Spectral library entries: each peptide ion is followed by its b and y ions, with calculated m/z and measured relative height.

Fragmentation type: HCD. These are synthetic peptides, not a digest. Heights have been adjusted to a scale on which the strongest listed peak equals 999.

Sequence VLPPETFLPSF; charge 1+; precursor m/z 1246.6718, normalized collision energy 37
350.1711: 999 "y3+"
784.4240: 627 "b7+"
213.1598: 411 "b2+"
253.1183: 313 "y2+"
463.2551: 235 "y4+"
1034.5193: 215 "y9+"
166.0863: 157 "y1+"
310.2125: 59 "b3+"
637.3555: 59 "b6+"
897.5081: 39 "b8+"

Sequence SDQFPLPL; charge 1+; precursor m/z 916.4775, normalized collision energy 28
229.1547: 999 "y2+"
439.2915: 330 "y4+"
331.1248: 320 "b3+"
478.1932: 290 "b4+"
575.2460: 220 "b5+"
688.3301: 200 "b6+"
586.3599: 80 "y5+"
203.0663: 20 "b2+"
342.2387: 20 "y3+"

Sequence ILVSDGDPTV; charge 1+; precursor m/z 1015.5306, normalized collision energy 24
700.3512: 999 "b7+"
690.2941: 290 "y7+"
316.1867: 280 "y3+"
789.3625: 140 "y8+"
898.4517: 140 "b9+"
326.2438: 100 "b3+"
528.3028: 90 "b5+"
227.1754: 80 "b2+"
603.2620: 70 "y6+"
431.2137: 40 "y4+"
413.2758: 30 "b4+"
488.2351: 30 "y5+"
585.3243: 30 "b6+"
797.4039: 20 "b8+"
902.4465: 10 "y9+"

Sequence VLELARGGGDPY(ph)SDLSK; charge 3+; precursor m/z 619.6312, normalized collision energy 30
822.8669: 999 "y15++"
758.3456: 380 "y14++"
879.4089: 330 "y16++"
213.1598: 270 "b2+"
889.3703: 240 "y7+"
701.8036: 180 "y13++"
445.1888: 160 "y7++"
234.1448: 70 "y2+"
342.2024: 70 "b3+"
347.2289: 70 "y3+"
968.5160: 60 "b10+"
147.1128: 30 "y1+"
666.2850: 30 "y12++"
462.2558: 20 "y4+"
549.2878: 20 "y5+"
502.7023: 10 "y8++"
792.3175: 10 "y6+"
1175.4617: 10 "y11+"

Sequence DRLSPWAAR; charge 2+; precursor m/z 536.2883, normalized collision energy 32
478.7749: 999 "y8++"
175.1190: 180 "y1+"
600.3253: 180 "y5+"
800.4413: 160 "y7+"
687.3573: 120 "y6+"
897.4577: 90 "b8+"
826.4206: 80 "b7+"
272.1353: 60 "b2+"
755.3835: 50 "b6+"
472.2514: 40 "b4+"
246.1561: 20 "y2+"
300.6663: 20 "y5++"
317.1932: 20 "y3+"
413.7140: 20 "b7++"
503.2725: 20 "y4+"

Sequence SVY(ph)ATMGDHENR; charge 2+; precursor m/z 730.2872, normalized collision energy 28
430.1374: 999 "b3+"
727.3118: 999 "y6+"
637.2370: 889 "y10++"
959.4000: 699 "y8+"
1030.4370: 659 "y9+"
1273.4667: 569 "y10+"
858.3523: 559 "y7+"
555.2634: 549 "y4+"
501.1745: 470 "b4+"
187.1077: 450 "b2+"
289.1619: 250 "y2+"
418.2045: 200 "y3+"
602.2222: 200 "b5+"
175.1190: 190 "y1+"
670.2903: 190 "y5+"
480.2036: 170 "y8++"
686.7712: 110 "y11++"
1171.4126: 90 "b10+"
1042.3700: 60 "b9+"

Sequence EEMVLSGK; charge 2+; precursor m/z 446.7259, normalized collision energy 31
404.2504: 999 "y4+"
291.1663: 949 "y3+"
503.3188: 450 "y5+"
634.3593: 380 "y6+"
204.1343: 370 "y2+"
259.0925: 150 "b2+"
147.1128: 130 "y1+"
763.4019: 30 "y7+"
317.6833: 20 "y6++"
390.1329: 20 "b3+"

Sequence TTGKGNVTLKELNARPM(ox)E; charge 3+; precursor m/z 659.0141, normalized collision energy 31
659.3452: 999 "y11++"
886.9698: 190 "y16++"
975.4564: 190 "y8+"
733.3298: 170 "y6+"
846.4138: 160 "y7+"
794.4116: 140 "y14++"
552.2793: 130 "y9++"
203.1026: 110 "b2+"
565.3142: 110 "b11++"
392.1486: 80 "y3+"
619.2868: 80 "y5+"
872.4836: 70 "b9+"
658.3519: 60 "b7+"
759.3995: 50 "b8+"
1103.5514: 50 "y9+"
148.0604: 40 "y1+"
548.2497: 40 "y4+"
621.8563: 40 "b12++"
608.8214: 30 "y10++"
792.4468: 30 "b15++"
380.2034: 20 "b8++"
559.2834: 20 "b6+"
765.9009: 20 "y13++"
858.4591: 20 "y15++"
937.4937: 20 "y17++"
388.2191: 10 "b4+"
500.7929: 10 "b10++"
678.8777: 10 "b13++"
708.8794: 10 "y12++"
1216.6354: 10 "y10+"

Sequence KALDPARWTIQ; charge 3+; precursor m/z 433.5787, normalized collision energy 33
147.0764: 999 "y1+"
520.2878: 360 "b9++"
428.2504: 230 "b4+"
576.8298: 80 "b10++"
200.1394: 60 "b2+"
313.2234: 60 "b3+"
376.7243: 60 "b7++"
469.7640: 50 "b8++"
1039.5684: 50 "b9+"
260.1605: 40 "y2+"
703.3886: 20 "y5+"

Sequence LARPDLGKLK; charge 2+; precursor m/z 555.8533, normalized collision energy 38
851.5098: 999 "b8+"
553.3093: 799 "b5+"
723.4148: 689 "b7+"
147.1128: 649 "y1+"
260.1969: 350 "y2+"
482.8005: 300 "b9++"
341.2296: 290 "b3+"
666.3933: 230 "b6+"
964.5938: 180 "b9+"
770.4771: 110 "y7+"
558.3973: 90 "y5+"
185.1284: 80 "b2+"

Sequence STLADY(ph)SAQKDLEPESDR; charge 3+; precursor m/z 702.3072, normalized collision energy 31
902.3753: 999 "y15++"
603.2733: 969 "y5+"
866.8568: 490 "y14++"
958.9173: 410 "y16++"
960.4269: 250 "y8+"
189.0870: 230 "b2+"
732.3159: 220 "y6+"
809.3433: 220 "y13++"
845.4000: 160 "y7+"
302.1403: 150 "y5++"
175.1190: 130 "y1+"
1088.5219: 130 "y9+"
377.1779: 100 "y3+"
687.8284: 90 "y12++"
302.1711: 80 "b3+"
544.7646: 50 "y9++"
644.3124: 50 "y11++"
1216.5804: 50 "y10+"
373.2082: 40 "b4+"
506.2205: 40 "y4+"
1260.5144: 30 "b11+"
630.7608: 20 "b11++"
800.3505: 20 "b14++"
1287.6176: 20 "y11+"
290.1459: 10 "y2+"
608.7938: 10 "y10++"
1374.6495: 10 "y12+"

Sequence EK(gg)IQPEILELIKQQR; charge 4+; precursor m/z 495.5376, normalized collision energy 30
683.9062: 999 "y11++"
570.8586: 679 "y9++"
514.3166: 480 "y8++"
456.2733: 470 "y11+++"
559.3311: 260 "y4+"
635.3799: 250 "y10++"
672.4152: 210 "y5+"
457.7745: 190 "y7++"
914.5418: 180 "y7+"
431.2361: 160 "y3+"
485.2718: 160 "b3+"
785.4992: 160 "y6+"
613.3304: 150 "b4+"
372.1878: 140 "b2+"
393.2532: 130 "y6++"
1027.6259: 110 "y8+"
303.1775: 40 "y2+"
839.4258: 40 "b6+"
175.1190: 30 "y1+"
307.1689: 30 "b4++"
1140.7100: 30 "y9+"
280.1692: 20 "y4++"
336.7112: 20 "y5++"
216.1217: 10 "y3++"
355.6952: 10 "b5++"
380.9082: 10 "y9+++"
617.3668: 10 "y14+++"

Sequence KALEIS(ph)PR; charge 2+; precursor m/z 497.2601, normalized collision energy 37
272.1717: 999 "y2+"
175.1190: 308 "y1+"
200.1394: 111 "b2+"
313.2234: 49 "b3+"
865.4179: 49 "y7+"
794.3808: 37 "y6+"
439.1701: 25 "y3+"
442.2660: 25 "b4+"